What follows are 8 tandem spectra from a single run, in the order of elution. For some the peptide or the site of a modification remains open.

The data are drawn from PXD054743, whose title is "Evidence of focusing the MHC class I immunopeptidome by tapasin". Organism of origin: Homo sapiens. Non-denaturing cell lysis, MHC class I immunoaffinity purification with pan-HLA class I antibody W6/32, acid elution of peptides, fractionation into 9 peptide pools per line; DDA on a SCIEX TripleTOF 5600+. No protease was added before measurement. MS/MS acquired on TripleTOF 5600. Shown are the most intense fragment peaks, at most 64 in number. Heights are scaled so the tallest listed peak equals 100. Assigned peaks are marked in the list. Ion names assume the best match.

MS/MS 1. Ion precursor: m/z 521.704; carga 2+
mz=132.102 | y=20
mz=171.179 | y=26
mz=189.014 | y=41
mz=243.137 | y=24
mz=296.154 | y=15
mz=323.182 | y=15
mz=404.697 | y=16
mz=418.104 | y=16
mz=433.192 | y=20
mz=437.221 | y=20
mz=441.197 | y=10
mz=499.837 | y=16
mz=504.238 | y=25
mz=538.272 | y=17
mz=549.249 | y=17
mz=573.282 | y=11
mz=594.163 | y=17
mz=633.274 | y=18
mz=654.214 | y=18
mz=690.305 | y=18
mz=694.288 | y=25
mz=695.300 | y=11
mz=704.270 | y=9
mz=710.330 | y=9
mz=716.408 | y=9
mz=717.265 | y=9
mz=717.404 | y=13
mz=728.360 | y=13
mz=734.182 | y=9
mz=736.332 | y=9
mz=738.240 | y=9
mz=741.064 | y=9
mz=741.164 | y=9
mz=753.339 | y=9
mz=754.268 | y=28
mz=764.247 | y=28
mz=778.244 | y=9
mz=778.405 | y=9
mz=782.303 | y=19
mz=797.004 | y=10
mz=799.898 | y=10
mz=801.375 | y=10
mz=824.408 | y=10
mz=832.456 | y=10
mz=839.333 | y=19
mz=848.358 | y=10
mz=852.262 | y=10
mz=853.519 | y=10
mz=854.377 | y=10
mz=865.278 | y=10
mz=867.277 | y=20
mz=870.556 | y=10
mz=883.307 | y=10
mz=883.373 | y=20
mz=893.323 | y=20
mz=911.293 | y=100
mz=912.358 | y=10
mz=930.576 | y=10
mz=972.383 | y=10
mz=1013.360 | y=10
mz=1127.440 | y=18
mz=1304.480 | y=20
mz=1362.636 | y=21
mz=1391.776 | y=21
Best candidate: none found

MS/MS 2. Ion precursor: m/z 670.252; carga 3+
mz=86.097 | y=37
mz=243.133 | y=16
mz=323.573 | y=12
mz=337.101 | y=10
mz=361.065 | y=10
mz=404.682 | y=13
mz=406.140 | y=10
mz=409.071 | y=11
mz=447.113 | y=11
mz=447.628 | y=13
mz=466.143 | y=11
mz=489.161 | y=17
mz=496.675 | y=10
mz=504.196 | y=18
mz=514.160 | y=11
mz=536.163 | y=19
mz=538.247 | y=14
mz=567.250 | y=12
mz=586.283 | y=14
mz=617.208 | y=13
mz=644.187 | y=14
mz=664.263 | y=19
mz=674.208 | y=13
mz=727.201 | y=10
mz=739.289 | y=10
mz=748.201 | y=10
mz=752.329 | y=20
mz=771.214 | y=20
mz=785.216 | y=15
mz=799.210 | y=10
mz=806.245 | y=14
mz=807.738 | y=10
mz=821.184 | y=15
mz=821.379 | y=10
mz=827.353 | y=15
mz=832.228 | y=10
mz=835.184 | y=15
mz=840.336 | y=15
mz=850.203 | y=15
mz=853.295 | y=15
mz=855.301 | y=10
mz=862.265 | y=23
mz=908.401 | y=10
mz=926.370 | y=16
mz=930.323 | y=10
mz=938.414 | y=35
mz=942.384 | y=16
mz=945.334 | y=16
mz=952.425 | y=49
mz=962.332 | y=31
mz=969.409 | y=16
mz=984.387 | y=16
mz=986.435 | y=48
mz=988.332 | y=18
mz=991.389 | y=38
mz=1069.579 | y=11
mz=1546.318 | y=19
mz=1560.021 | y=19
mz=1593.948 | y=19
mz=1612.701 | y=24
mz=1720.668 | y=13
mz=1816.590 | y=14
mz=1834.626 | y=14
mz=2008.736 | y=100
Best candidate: no confident match

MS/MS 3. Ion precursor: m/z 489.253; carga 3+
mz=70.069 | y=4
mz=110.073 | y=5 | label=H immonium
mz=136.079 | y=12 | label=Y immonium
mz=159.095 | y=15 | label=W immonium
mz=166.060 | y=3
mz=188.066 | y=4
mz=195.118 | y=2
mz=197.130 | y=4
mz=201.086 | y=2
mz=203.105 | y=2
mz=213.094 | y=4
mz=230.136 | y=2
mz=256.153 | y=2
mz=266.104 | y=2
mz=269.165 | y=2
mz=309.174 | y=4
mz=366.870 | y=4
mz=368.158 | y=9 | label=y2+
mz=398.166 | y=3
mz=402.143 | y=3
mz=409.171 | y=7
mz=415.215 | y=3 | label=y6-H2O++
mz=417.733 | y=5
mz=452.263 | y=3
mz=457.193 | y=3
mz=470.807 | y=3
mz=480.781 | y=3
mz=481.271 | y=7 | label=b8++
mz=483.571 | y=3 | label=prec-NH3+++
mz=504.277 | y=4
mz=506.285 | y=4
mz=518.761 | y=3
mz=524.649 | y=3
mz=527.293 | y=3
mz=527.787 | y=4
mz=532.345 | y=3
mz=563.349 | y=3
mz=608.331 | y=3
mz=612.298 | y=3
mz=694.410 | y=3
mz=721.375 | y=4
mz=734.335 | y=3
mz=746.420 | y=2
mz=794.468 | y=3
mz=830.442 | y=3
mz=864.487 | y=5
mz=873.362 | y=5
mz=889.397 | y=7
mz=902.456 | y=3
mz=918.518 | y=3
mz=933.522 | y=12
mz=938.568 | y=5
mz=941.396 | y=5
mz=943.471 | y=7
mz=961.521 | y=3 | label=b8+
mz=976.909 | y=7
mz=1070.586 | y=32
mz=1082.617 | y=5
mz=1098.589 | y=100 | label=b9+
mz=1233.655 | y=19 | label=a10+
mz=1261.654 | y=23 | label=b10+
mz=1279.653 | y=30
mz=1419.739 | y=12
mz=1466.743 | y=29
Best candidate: REYIGRSVHYW
Conf.: possible

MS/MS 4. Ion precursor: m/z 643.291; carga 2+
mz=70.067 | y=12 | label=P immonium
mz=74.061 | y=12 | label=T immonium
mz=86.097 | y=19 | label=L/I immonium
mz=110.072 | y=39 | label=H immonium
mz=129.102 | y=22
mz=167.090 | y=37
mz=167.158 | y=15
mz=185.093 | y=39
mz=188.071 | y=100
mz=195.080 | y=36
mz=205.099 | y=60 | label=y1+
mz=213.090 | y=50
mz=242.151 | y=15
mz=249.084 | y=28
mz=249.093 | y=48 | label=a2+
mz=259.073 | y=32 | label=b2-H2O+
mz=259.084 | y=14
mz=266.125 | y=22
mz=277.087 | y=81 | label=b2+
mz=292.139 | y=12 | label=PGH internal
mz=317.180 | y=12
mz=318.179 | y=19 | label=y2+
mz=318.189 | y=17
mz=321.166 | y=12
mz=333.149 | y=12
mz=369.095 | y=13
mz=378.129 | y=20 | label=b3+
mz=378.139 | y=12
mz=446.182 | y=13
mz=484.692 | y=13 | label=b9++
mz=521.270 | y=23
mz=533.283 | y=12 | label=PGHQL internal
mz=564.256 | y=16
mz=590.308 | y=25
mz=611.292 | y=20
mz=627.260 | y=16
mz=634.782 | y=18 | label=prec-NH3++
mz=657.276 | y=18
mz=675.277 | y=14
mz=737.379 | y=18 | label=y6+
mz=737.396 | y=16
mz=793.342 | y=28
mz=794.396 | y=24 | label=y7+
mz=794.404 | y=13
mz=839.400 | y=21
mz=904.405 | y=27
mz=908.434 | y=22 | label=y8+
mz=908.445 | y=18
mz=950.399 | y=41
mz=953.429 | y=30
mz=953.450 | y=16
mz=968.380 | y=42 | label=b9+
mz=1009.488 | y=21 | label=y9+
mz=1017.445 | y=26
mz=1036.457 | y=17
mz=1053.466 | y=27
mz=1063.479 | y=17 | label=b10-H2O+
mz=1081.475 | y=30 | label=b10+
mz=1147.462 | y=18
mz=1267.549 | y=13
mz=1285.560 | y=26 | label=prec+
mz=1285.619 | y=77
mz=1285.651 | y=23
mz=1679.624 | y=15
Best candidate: M[+15.9949]ETNGPGHQLW
Conf.: confident
Monoisotopic mass: 1284.5557 Da; Backbone bonds with an ion: 6 of 10; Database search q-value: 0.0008

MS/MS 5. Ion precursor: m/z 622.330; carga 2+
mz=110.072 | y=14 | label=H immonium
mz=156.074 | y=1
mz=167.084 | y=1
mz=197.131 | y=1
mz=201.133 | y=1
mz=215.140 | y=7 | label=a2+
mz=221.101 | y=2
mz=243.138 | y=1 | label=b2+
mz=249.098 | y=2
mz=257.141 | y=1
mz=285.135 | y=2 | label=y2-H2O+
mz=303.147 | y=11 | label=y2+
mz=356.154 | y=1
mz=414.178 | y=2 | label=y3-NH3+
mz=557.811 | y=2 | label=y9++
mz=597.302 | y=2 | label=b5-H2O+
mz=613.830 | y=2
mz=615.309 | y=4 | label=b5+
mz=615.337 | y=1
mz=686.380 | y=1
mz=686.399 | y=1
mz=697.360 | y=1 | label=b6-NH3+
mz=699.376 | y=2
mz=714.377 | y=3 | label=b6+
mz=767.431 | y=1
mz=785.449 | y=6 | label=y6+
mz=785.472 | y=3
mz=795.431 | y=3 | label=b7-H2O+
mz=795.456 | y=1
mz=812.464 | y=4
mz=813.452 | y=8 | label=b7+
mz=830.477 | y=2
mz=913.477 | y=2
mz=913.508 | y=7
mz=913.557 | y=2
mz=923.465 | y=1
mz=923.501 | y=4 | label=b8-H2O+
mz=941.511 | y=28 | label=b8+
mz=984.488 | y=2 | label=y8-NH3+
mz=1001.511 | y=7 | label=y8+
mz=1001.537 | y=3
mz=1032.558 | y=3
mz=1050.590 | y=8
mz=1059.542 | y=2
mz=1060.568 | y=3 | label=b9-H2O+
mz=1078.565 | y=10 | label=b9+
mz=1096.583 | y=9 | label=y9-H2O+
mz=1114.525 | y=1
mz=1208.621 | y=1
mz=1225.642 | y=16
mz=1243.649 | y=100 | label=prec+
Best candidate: EISERVVQHF
Conf.: confident
Monoisotopic mass: 1242.6357 Da; Backbone bonds with an ion: 8 of 9; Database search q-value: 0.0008

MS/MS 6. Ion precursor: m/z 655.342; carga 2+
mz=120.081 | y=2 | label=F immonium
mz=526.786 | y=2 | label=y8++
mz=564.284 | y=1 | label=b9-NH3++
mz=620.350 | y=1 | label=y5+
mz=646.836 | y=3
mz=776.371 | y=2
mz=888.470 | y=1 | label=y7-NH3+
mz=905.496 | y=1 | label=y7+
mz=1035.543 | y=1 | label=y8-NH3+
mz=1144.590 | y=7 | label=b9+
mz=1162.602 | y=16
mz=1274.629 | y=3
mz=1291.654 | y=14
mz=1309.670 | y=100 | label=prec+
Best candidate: QEFERNLARF
Conf.: probable
Monoisotopic mass: 1308.6575 Da; Backbone bonds with an ion: 4 of 9; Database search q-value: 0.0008

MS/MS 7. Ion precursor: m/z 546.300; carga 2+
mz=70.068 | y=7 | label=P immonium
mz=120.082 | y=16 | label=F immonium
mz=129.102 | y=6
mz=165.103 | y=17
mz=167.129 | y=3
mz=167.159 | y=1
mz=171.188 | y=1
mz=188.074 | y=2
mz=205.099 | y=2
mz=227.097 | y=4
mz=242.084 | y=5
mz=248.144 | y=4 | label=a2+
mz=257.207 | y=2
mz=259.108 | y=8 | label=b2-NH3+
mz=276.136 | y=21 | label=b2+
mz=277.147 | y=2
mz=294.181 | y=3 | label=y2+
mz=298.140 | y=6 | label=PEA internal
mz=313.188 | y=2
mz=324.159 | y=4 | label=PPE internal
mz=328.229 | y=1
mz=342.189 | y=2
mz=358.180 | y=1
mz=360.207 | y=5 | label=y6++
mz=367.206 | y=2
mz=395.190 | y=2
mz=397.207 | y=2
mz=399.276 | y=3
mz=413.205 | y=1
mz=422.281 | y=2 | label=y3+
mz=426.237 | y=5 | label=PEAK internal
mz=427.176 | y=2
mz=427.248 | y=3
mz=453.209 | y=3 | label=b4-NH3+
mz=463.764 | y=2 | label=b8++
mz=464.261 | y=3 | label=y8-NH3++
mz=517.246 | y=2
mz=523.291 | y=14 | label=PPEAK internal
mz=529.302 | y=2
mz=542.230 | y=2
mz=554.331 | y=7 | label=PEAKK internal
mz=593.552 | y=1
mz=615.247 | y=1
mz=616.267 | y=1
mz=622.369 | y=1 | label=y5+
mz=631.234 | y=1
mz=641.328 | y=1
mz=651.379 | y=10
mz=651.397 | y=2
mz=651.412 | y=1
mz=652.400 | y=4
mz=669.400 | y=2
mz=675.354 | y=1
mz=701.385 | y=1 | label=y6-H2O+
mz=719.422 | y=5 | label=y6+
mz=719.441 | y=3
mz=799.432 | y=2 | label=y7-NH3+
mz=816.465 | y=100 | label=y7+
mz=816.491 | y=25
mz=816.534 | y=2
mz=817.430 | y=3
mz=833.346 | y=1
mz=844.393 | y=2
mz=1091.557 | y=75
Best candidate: FQPPEAKKF
Conf.: probable
Monoisotopic mass: 1090.5811 Da; Backbone bonds with an ion: 6 of 8; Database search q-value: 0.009

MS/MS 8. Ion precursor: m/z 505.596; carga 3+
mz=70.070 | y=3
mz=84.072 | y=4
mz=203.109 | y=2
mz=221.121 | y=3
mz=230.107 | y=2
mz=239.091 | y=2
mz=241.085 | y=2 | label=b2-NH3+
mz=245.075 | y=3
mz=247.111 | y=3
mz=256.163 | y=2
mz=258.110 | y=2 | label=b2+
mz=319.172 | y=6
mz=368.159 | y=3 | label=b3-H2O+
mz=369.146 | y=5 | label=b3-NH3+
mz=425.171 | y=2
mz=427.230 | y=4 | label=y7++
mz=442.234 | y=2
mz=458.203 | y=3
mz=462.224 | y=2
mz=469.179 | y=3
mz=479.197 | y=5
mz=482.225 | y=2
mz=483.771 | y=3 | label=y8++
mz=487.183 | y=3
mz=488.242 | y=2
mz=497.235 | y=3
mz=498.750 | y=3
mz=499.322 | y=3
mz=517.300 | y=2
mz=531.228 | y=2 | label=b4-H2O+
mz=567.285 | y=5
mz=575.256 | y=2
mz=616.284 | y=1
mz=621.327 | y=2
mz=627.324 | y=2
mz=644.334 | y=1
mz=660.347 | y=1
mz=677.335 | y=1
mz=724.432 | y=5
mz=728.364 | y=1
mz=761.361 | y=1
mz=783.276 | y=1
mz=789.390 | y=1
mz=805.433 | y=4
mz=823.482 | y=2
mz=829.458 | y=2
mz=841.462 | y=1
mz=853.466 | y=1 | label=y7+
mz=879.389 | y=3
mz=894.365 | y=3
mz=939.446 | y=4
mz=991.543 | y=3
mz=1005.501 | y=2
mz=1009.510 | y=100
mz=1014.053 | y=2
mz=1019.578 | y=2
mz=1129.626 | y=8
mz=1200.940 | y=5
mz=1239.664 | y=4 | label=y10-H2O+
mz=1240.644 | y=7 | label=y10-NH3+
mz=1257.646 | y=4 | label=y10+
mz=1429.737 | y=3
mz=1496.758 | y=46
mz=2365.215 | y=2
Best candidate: QEQYLEAHDRLL
Conf.: probable
Monoisotopic mass: 1513.7525 Da; Backbone bonds with an ion: 3 of 11; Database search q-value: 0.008